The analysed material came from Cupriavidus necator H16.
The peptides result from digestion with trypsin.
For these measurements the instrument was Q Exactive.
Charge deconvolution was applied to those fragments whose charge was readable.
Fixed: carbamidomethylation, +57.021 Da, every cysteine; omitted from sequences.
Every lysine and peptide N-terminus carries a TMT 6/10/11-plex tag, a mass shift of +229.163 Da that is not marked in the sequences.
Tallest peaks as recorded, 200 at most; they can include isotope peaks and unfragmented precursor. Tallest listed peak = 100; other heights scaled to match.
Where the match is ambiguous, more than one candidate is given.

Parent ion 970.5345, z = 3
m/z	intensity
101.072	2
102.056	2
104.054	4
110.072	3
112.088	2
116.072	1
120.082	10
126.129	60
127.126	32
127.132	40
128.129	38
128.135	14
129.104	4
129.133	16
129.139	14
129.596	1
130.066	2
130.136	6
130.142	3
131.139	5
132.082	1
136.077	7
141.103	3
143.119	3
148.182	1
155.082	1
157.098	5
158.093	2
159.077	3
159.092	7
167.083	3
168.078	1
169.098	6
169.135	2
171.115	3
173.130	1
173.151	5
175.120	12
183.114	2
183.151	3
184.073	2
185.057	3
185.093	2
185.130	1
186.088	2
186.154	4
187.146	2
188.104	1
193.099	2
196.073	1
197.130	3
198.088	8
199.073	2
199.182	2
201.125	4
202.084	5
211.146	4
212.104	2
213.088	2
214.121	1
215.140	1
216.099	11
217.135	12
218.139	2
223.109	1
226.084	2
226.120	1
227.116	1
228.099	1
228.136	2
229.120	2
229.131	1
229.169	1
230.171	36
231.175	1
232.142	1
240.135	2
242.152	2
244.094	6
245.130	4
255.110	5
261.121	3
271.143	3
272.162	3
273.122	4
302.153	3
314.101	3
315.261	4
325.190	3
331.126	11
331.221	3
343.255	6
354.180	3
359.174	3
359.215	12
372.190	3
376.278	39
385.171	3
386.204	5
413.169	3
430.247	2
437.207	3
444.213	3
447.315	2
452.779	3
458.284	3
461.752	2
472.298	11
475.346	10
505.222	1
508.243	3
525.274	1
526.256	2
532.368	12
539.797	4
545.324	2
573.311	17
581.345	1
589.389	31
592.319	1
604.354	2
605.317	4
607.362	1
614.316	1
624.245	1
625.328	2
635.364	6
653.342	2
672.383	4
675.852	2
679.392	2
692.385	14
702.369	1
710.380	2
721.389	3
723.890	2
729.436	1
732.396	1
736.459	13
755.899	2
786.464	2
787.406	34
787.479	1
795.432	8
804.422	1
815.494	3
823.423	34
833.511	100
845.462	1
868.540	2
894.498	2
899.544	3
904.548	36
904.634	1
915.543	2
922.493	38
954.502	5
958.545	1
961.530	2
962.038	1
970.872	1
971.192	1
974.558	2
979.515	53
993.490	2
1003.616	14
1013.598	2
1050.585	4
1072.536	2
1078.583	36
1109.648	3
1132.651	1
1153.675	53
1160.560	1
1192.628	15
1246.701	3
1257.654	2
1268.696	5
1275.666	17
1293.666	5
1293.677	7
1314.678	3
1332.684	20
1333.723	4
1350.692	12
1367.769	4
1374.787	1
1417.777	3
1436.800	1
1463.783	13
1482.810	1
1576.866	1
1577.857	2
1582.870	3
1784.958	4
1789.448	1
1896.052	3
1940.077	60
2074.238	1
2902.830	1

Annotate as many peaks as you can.
376.278 y(1), 475.346 y(2), 532.368 y(3), 589.389 y(4), 736.459 y(5), 833.511 y(6), 904.548 y(7), 452.779 y(7)++, 1003.616 y(8), 1132.651 y(9), 1246.701 y(10), 343.255 b(1), 472.298 b(2), 635.364 b(3), 692.385 b(4), 823.423 b(5), 922.493 b(6), 979.515 b(7), 1078.583 b(8), 1192.628 b(9), 1293.666 b(10), 1350.692 b(11), 1463.783 b(12), 1576.866 b(13), 1275.666 b(10)-H2O, 1332.684 b(11)-H2O, 315.261 a(1), 607.362 a(3), 795.432 a(5), 894.498 a(6), 1050.585 a(8), 129.104 internal VG-CO, 141.103 internal AP-CO, 143.119 internal GL-CO, 157.098 internal VG, 159.077 internal TG, 169.098 internal AP, 171.115 internal GL, 173.130 internal IS-CO, 183.114 internal IS-H2O, 184.073 internal SN-H2O, 188.104 internal NT-CO, 198.088 internal NT-H2O, 201.125 internal IS, 202.084 internal SN, 214.121 internal VN, 216.099 internal NT, 217.135 internal PF-CO, 226.084 internal NE-H2O, 229.120 internal EV, 244.094 internal NE, 245.130 internal PF, 255.110 internal NTG-H2O, 271.143 internal GVN, 272.162 internal TGL, 273.122 internal NTG, 302.153 internal PFG, 331.126 internal SNE, 359.174 internal PFGG, 372.190 internal GVNT, 386.204 internal NTGL, 444.213 internal ISNE, 102.056 immonium E, 104.054 immonium M, 120.082 immonium F, 136.077 immonium Y, 230.171 intact tag, 126.129 reporter, 127.126 reporter, 127.132 reporter, 128.129 reporter, 128.135 reporter, 129.133 reporter, 129.139 reporter, 130.136 reporter, 130.142 reporter, 131.139 reporter, 218.139 internal PF-CO iso1, 231.175 intact tag iso1, 1577.857 b(13) iso1

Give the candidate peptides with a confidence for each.
1. LEYGMVGVNTGLISNEVAPFGGVK | 0.99

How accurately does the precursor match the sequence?
m/z (calc) = 970.5331; error = +1.5 ppm.

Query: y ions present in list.
y1, y2, y3, y4, y5, y6, y7, y8, y9 and y10.

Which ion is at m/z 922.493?
m/z 922.493 corresponds to b(6), i.e. the first 6 residues (LEYGMV), charge 1+.

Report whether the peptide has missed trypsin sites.
There are none.